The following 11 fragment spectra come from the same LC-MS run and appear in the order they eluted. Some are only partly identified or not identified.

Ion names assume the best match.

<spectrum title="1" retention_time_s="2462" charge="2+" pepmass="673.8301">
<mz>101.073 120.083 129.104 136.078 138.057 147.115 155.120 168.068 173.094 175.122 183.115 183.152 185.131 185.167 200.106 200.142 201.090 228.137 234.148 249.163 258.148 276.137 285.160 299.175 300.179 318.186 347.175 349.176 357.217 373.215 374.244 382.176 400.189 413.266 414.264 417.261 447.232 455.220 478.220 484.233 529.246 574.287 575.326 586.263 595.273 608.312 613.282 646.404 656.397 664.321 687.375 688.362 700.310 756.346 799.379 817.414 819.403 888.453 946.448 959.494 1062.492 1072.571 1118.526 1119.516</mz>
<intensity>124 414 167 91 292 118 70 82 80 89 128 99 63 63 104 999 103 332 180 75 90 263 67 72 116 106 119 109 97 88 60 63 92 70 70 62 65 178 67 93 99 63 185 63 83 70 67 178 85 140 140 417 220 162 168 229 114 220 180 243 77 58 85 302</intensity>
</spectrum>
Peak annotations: 147.12 y(1) +K; 234.15 y(2) +S; 349.18 y(3) +N[Deamidated]; 478.22 y(4) +E; 688.36 y(6) +PL; 819.40 y(7) +M; 1062.49 y(9) +DQ; 1119.52 y(10) +G; 228.14 b(2) +NL; 285.16 b(3) +G; 400.19 b(4) +D; 756.35 b(7) +QMP; 129.10 y(1)-H2O; 382.18 b(4)-H2O; 200.14 a(2); 455.22 internal PLEN[Deamidated]; 101.07 imm(Q)
Best candidate: NLGDQMPLEN[Deamidated]SK [very strong, 99%]
PTMs: deamidation on N10
Calculated monoisotopic mass: 1345.6184 Da
Precursor error: +20.2 ppm
Explained intensity: 39%

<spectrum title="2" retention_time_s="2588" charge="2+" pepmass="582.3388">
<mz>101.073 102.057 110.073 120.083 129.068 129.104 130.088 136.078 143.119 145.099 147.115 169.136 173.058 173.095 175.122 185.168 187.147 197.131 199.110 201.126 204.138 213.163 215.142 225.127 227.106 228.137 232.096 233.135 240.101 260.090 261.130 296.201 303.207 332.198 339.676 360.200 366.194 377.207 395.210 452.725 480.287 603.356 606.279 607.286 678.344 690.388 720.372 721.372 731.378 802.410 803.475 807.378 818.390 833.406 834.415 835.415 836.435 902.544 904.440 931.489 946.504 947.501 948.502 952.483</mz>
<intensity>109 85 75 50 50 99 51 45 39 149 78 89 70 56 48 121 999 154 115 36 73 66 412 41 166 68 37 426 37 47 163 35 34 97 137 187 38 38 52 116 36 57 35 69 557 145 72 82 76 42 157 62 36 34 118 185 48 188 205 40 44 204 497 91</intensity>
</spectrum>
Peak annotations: 147.12 y(1) +K; 204.14 y(2) +G; 332.20 y(4) +GA; 603.36 y(7) +GTI; 690.39 y(8) +S; 803.48 y(9) +L; 902.54 y(10) +V; 261.13 b(2) +M[Oxidation]I; 360.20 b(3) +V; 129.10 y(1)-H2O; 130.09 y(1)-NH3; 197.13 b(2)-CH4SO; 296.20 b(3)-CH4SO; 233.14 a(2)
Best candidate: M[Oxidation]IVLSGTIGAGK picked at isotope +1 [very strong, 99%]
PTMs: oxidation on M1
Calculated monoisotopic mass: 1161.6427 Da
Explained intensity: 24%

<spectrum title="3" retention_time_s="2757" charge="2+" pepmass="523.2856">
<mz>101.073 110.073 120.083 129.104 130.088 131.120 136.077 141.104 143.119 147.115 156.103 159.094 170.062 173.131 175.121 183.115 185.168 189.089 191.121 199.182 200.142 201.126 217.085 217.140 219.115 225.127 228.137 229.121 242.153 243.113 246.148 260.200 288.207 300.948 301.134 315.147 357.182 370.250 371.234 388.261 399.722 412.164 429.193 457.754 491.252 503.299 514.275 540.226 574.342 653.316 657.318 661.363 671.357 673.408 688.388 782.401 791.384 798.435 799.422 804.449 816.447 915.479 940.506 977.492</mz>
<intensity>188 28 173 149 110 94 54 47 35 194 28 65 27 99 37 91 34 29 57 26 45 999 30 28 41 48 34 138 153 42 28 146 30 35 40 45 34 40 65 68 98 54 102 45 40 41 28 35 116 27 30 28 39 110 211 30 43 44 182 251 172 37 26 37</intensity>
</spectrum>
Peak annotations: 147.12 y(1) +K; 260.20 y(2) +L; 388.26 y(3) +Q; 574.34 y(4) +W; 688.39 y(5) +N; 816.45 y(6) +Q; 229.12 b(2) +DL; 357.18 b(3) +Q; 129.10 y(1)-H2O; 130.09 y(1)-NH3; 370.25 y(3)-H2O; 371.23 y(3)-NH3; 671.36 y(5)-NH3; 799.42 y(6)-NH3; 201.13 a(2); 514.28 prec-NH3 2+; 242.15 internal LQ; 243.11 internal QN; 301.13 internal NW; 315.15 internal WQ; 429.19 internal QNW; 101.07 imm(Q); 159.09 imm(W)
Best candidate: DLQNWQLK picked at isotope +1 [very strong, 99%]
PTMs: none
Calculated monoisotopic mass: 1043.5400 Da
Explained intensity: 61%

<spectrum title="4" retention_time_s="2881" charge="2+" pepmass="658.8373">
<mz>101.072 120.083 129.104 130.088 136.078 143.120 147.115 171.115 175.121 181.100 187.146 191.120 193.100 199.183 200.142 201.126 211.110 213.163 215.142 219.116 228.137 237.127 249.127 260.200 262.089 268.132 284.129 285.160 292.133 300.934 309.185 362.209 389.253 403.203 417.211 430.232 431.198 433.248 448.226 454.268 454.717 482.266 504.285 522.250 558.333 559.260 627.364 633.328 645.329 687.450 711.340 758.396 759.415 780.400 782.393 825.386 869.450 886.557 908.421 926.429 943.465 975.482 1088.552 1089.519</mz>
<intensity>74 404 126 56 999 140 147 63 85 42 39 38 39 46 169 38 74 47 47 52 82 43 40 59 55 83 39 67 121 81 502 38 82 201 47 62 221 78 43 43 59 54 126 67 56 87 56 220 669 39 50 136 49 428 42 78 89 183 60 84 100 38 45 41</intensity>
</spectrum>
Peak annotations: 147.12 y(1) +K; 362.21 y(3) +SQ; 433.25 y(4) +A; 645.33 y(6) +PD; 869.45 y(8) +Q[Ammonia-loss]L; 228.14 b(2) +IN; 285.16 b(3) +G; 448.23 b(4) +Y; 559.26 b(5) +Q[Ammonia-loss]; 129.10 y(1)-H2O; 130.09 y(1)-NH3; 211.11 b(2)-NH3; 268.13 b(3)-NH3; 431.20 b(4)-NH3; 200.14 a(2); 284.13 internal PDA; 101.07 imm(Q); 136.08 imm(Y)
Best candidate: INGYQ[Ammonia-loss]LPDASQK [moderate, 65%] or IN[Ammonia-loss]GYQLPDASQK [very weak, 5%]
Too few site-determining ions to place the modification firmly.

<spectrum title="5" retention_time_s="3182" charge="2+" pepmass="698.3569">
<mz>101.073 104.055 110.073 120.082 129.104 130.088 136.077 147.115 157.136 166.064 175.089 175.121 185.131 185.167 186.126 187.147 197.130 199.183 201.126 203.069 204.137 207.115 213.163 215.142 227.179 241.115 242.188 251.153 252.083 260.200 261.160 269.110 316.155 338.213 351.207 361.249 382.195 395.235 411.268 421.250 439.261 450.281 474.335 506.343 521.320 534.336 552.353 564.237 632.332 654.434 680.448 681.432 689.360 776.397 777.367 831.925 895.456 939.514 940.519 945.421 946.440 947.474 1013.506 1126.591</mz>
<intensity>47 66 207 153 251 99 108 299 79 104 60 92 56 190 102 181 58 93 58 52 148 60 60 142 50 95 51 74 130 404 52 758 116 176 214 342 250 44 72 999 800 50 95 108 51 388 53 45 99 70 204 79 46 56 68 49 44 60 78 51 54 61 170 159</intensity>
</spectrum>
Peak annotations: 147.12 y(1) +K; 204.14 y(2) +G; 351.21 y(3) +F; 450.28 y(4) +V; 521.32 y(5) +A; 1013.51 y(9); 1126.59 y(10) +L; 632.33 y(11) 2+ +H; 269.11 b(2) +MH; 382.20 b(3) +L; 945.42 b(8); 129.10 y(1)-H2O; 130.09 y(1)-NH3; 186.13 y(2)-H2O; 241.12 a(2); 104.06 imm(M); 110.07 imm(H); 120.08 imm(F)
Best candidate: MHLSFEEAVFGK picked at isotope +1 [very strong, 99%]
PTMs: none
Calculated monoisotopic mass: 1393.6700 Da
Explained intensity: 34%

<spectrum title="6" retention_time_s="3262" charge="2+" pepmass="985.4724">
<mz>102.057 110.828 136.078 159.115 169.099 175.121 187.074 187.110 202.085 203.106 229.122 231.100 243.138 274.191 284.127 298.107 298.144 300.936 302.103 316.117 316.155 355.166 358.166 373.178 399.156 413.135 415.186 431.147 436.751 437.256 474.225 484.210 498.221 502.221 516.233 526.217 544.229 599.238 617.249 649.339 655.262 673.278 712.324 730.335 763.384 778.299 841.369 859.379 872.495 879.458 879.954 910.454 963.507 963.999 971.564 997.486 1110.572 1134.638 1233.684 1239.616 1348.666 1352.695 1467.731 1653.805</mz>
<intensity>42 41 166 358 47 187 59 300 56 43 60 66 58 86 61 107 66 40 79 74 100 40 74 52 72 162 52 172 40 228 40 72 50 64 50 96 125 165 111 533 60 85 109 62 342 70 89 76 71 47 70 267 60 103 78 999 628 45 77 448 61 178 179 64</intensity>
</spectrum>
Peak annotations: 175.12 y(1) +R; 274.19 y(2) +V; 437.26 y(3) +Y; 649.34 y(5) +PD; 763.38 y(6) +N; 910.45 y(7) +F; 997.49 y(8) +S; 1110.57 y(9) +I; 1239.62 y(10) +E; 1352.70 y(11) +L; 1467.73 y(12) +D; 1653.81 y(14) +GE; 187.11 b(2) +SV; 316.16 b(3) +E; 373.18 b(4) +G; 502.22 b(5) +E; 617.25 b(6) +D; 730.34 b(7) +L; 859.38 b(8) +E; 169.10 b(2)-H2O; 298.14 b(3)-H2O; 355.17 b(4)-H2O; 484.21 b(5)-H2O; 599.24 b(6)-H2O; 712.32 b(7)-H2O; 841.37 b(8)-H2O; 159.12 a(2); 474.23 a(5); 187.07 internal EG; 229.12 internal VE; 243.14 internal LE; 298.11 internal EGE-H2O; 302.10 internal GED; 316.12 internal EGE; 358.17 internal EDL; 415.19 internal VEGE; 431.15 internal EGED; 102.06 imm(E); 136.08 imm(Y)
Best candidate: SVEGEDLEISFNPDYVR picked at isotope +1 [very strong, 99%]
PTMs: none
Calculated monoisotopic mass: 1967.9113 Da
Explained intensity: 80%

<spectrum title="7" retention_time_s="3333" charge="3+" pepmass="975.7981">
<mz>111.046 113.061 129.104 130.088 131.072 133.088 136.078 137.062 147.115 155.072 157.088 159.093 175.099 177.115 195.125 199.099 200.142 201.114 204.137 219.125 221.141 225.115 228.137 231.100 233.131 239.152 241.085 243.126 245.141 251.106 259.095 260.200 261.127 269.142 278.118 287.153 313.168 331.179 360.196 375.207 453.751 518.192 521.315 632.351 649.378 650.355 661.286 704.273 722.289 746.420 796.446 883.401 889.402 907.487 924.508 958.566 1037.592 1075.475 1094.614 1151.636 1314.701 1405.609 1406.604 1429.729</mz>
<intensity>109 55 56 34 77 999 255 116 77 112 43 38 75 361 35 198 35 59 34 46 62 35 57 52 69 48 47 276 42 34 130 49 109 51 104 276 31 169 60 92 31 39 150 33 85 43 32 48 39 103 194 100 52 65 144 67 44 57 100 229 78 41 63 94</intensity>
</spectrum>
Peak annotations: 147.12 y(1) +K; 260.20 y(2) +L; 204.14 y(3) 2+ +F; 521.32 y(5) +GG; 649.38 y(6) +Q; 796.45 y(7) +F; 924.51 y(8) +Q; 1037.59 y(9) +L; 1094.61 y(10) +G; 1151.64 y(11) +G; 1314.70 y(12) +Y; 1429.73 y(13) +D; 259.10 b(2) +EE; 722.29 b(5) +YNW; 129.10 y(1)-H2O; 130.09 y(1)-NH3; 632.35 y(6)-NH3; 907.49 y(8)-NH3; 241.09 b(2)-H2O; 518.19 b(4)-H2O; 704.27 b(5)-H2O; 231.10 a(2); 228.14 internal GGL; 278.12 internal YGG; 375.21 internal GGFL; 136.08 imm(Y); 159.09 imm(W)
Best candidate: EEYNWSDKSENIDYGGLQFQGGFLK picked at isotope +1 [strong, 95%]
PTMs: none
Calculated monoisotopic mass: 2923.3301 Da
Explained intensity: 36%
Species: Leuconostoc gelidum

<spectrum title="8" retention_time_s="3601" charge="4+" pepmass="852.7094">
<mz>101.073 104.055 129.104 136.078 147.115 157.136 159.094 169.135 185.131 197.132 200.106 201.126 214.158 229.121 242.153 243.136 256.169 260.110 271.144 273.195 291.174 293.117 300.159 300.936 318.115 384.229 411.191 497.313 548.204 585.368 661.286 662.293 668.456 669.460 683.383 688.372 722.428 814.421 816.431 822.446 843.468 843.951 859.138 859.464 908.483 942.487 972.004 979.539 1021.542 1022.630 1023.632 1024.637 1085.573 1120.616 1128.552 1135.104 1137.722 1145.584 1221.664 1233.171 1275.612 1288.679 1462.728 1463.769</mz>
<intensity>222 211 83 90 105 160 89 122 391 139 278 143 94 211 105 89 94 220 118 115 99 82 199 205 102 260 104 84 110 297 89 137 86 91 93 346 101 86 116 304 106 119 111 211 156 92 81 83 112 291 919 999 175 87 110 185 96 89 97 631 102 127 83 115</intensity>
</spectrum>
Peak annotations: 147.12 y(1) +K; 585.37 y(5); 722.43 y(6) +H; 979.54 y(8) +AW; 1463.77 y(12); 972.00 y(16) 2+; 1085.57 y(18) 2+ +NI; 1135.10 y(19) 2+ +V; 1233.17 y(21) 2+ +PV; 822.45 y(21) 3+; 185.13 b(2) +LA; 256.17 b(3) +A; 384.23 b(4) +Q; 497.31 b(5) +L; 683.38 b(7) +DA; 814.42 b(8) +M; 942.49 b(9) +Q; 129.10 y(1)-H2O; 1288.68 y(22)-NH3 2+; 157.14 a(2); 271.14 internal AAQ; 300.16 internal LDA; 318.12 internal DAM; 101.07 imm(Q); 104.06 imm(M); 159.09 imm(W)
Best candidate: LAAQLDAMQPVVNIENHVDLQQAWHPLLDK picked at isotope +1 [very strong, 99%]
PTMs: none
Calculated monoisotopic mass: 3405.7503 Da
Explained intensity: 40%
Species: Leuconostoc gasicomitatum

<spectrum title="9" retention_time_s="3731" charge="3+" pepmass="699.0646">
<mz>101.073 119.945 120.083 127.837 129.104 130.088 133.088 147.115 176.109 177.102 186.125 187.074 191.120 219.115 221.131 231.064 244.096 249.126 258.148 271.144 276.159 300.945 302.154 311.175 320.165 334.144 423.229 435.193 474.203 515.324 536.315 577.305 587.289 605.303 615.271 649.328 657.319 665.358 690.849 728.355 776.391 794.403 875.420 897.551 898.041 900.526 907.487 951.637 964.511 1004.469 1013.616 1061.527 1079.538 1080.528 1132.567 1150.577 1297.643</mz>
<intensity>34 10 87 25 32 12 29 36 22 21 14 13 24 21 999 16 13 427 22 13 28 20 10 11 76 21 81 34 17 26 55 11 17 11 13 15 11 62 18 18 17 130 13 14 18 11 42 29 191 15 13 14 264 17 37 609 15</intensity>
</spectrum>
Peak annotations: 147.12 y(1) +K; 276.16 y(2) +E; 423.23 y(3) +F; 536.32 y(4) +L; 219.12 b(2) +FA; 129.10 y(1)-H2O; 130.09 y(1)-NH3; 258.15 y(2)-H2O; 191.12 a(2); 101.07 imm(Q); 120.08 imm(F)
Best candidate: FARSTQDALNTIKLLFEK [strong, 90%]
PTMs: none
Calculated monoisotopic mass: 2094.1473 Da
Precursor error: +11.7 ppm
Explained intensity: 11%

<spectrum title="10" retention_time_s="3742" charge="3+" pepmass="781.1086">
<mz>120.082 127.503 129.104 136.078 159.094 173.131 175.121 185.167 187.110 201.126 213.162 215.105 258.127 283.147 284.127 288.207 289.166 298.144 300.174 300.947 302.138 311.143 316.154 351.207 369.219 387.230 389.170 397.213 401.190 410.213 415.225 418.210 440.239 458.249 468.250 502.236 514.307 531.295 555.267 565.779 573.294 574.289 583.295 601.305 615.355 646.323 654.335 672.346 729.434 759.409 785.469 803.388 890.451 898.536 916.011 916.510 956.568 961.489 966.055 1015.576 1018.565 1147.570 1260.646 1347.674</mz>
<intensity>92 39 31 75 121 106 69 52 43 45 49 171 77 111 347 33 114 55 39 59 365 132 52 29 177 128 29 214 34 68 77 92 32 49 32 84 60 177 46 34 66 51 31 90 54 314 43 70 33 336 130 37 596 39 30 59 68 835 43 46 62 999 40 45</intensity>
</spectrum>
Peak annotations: 175.12 y(1) +R; 288.21 y(2) +I; 514.31 y(4) +PE; 615.36 y(5) +T; 785.47 y(7) +GL; 916.01 y(16) 2+; 311.14 b(2) +YF; 410.21 b(3) +V; 283.15 a(2); 120.08 imm(F); 136.08 imm(Y); 916.51 y(16) 2+ 13C
Best candidate: YFVVTVDFNKDLIGLTPEIR picked at isotope +2 [weak, 45%] or YFVVTVDFN[Deamidated]KDLIGLTPEIR picked at isotope +1 [weak, 45%]
Deamidation and a 13C precursor both add about 1 Da.

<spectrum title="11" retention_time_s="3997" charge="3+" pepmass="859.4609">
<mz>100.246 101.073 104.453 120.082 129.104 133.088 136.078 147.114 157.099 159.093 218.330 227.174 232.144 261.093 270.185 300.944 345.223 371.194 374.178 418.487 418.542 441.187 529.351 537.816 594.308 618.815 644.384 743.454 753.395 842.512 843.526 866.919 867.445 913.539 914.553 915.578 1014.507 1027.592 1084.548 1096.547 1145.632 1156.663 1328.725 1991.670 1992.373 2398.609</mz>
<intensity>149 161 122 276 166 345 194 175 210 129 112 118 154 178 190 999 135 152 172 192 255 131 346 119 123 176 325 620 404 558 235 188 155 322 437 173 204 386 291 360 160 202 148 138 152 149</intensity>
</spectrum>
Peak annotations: 232.14 y(2) +GR; 345.22 y(3) +L; 529.35 y(5) +AL; 644.38 y(6) +D; 743.45 y(7) +V; 842.51 y(8) +V; 913.54 y(9) +A; 1027.59 y(10) +N; 1084.55 b(10); 866.92 b(16) 2+; 1014.51 b(19)-H2O 2+; 270.19 internal AVV; 101.07 imm(Q); 120.08 imm(F)
Best candidate: GETINRNDLATSFQNAVVDALLGR picked at isotope +2 [strong, 90%]
PTMs: none
Calculated monoisotopic mass: 2573.3198 Da
Explained intensity: 37%
Species: Leuconostoc gasicomitatum

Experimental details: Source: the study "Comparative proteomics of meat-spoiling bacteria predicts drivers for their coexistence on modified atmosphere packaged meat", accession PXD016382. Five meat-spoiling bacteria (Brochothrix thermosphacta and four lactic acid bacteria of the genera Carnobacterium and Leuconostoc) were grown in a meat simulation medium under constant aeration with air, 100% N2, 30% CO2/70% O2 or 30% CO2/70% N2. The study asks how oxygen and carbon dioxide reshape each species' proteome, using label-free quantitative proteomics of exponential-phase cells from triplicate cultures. The sample: material: bacterial cells; medium: meat simulation medium; time: exponential growth phase. The protease here was trypsin. Measured on Q Exactive HF-X (HCD).